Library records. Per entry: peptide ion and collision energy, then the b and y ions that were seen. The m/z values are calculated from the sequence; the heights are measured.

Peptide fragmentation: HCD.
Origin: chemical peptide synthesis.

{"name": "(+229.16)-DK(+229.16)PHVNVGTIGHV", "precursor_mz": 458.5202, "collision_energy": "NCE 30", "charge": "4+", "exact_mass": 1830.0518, "ions": [[468.787,100.0,"b4^2"],[383.898,58.0,"b6^3"],[345.197,39.0,"b1"],[583.320,28.0,"y6"],[312.860,23.0,"b4^3"],[518.321,20.0,"b5^2"],[575.343,20.0,"b6^2"],[400.258,16.0,"b3^2"],[435.927,16.0,"b8^3"],[469.610,13.0,"b9^3"],[526.298,12.0,"y5"],[703.911,12.0,"b9^2"],[312.167,11.0,"y3"],[416.920,11.0,"b7^3"],[425.251,11.0,"y4"],[351.731,10.0,"b2^2"],[255.145,9.0,"y2"],[345.883,9.0,"b5^3"],[796.431,9.0,"y8"],[682.388,8.0,"y7"],[565.309,6.0,"y11^2"],[653.388,5.0,"b8^2"],[624.877,4.0,"b7^2"],[788.964,4.0,"b11^2"],[118.086,3.0,"y1"]]}

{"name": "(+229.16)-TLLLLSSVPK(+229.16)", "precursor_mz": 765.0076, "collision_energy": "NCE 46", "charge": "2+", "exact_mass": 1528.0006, "ions": [[473.328,100.0,"y2"],[557.386,78.0,"b3"],[444.302,72.0,"b2"],[331.218,59.0,"b1"],[670.470,44.0,"b4"],[376.276,26.0,"y1"],[783.554,15.0,"b5"],[870.586,9.0,"b6"],[543.360,8.0,"y8^2"],[572.397,6.0,"y3"],[746.461,6.0,"y5"],[659.429,4.0,"y4"],[859.545,3.0,"y6"],[957.618,3.0,"b7"]]}

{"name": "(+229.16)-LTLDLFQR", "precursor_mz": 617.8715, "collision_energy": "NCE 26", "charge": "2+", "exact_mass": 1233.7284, "ions": [[563.330,100.0,"y4"],[672.413,96.0,"b4"],[175.119,21.0,"y1"],[343.254,18.0,"b1"],[785.497,15.0,"b5"],[892.489,14.0,"y7"],[932.565,11.0,"b6"],[1060.624,10.0,"b7"],[444.302,6.0,"b2"],[557.386,4.0,"b3"],[678.357,4.0,"y5"],[791.441,3.0,"y6"],[303.178,2.0,"y2"],[450.246,2.0,"y3"]]}

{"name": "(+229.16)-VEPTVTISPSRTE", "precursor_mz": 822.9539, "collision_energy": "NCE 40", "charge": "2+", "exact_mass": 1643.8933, "ions": [[458.281,100.0,"b2"],[329.239,81.0,"b1"],[1187.627,57.0,"y11"],[856.498,23.0,"b6"],[656.382,20.0,"b4"],[755.450,20.0,"b5"],[589.294,18.0,"y5"],[676.326,17.0,"y6"],[890.458,14.0,"y8"],[1316.669,13.0,"y12"],[1056.614,10.0,"b8"],[698.904,9.0,"b11^2"],[969.582,9.0,"b7"],[249.108,8.0,"y2"],[789.410,8.0,"y7"],[492.241,6.0,"y4"],[989.526,6.0,"y9"],[405.209,5.0,"y3"],[555.334,5.0,"b3"],[1090.574,4.0,"y10"],[148.060,2.0,"y1"],[749.427,2.0,"b12^2"]]}

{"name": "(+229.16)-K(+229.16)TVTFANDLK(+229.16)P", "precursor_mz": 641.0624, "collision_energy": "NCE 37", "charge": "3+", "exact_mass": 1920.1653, "ions": [[668.387,100.0,"b8^2"],[444.800,61.0,"b4^2"],[518.334,52.0,"b5^2"],[586.413,38.0,"y3"],[394.276,34.0,"b3^2"],[116.071,32.0,"y1"],[473.328,32.0,"y2"],[344.742,31.0,"b2^2"],[553.852,29.0,"b6^2"],[587.428,19.0,"b1"],[294.218,18.0,"b1^2"],[610.874,17.0,"b7^2"],[701.440,16.0,"y4"],[815.482,16.0,"y5"],[724.929,15.0,"b9^2"],[886.520,10.0,"y6"],[667.880,9.0,"y10^2"],[888.592,8.0,"b4"],[787.544,7.0,"b3"],[1335.767,7.0,"b8"],[688.476,6.0,"b2"],[1134.636,6.0,"y8"],[1033.588,4.0,"y7"],[1448.851,4.0,"b9"]]}

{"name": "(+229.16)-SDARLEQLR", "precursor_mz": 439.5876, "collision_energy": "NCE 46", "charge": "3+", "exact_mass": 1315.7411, "ions": [[432.229,100.0,"b2"],[175.119,77.0,"y1"],[658.388,39.0,"y5"],[545.304,33.0,"y4"],[443.267,24.0,"y7^2"],[317.202,23.0,"b1"],[416.262,21.0,"y3"],[330.187,18.0,"b4^2"],[503.266,16.0,"b3"],[288.203,12.0,"y2"],[451.251,9.0,"b6^2"],[386.729,3.0,"b5^2"],[407.748,3.0,"y6^2"],[515.280,3.0,"b7^2"]]}

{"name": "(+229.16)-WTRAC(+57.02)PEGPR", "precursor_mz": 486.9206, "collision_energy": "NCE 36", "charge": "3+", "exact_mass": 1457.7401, "ions": [[555.289,100.0,"y5"],[329.193,93.0,"y3"],[175.119,82.0,"y1"],[594.295,75.0,"b8^2"],[565.784,67.0,"b7^2"],[452.737,36.0,"b5^2"],[642.821,25.0,"b9^2"],[786.356,23.0,"y7"],[278.148,19.0,"y5^2"],[416.250,19.0,"b1"],[715.319,18.0,"y6"],[337.203,17.0,"b3^2"],[517.297,12.0,"b2"],[522.256,12.0,"y9^2"],[272.172,9.0,"y2"],[501.263,6.0,"b6^2"],[358.163,4.0,"y6^2"],[744.435,4.0,"b4"],[372.721,3.0,"b4^2"],[904.466,3.0,"b5"]]}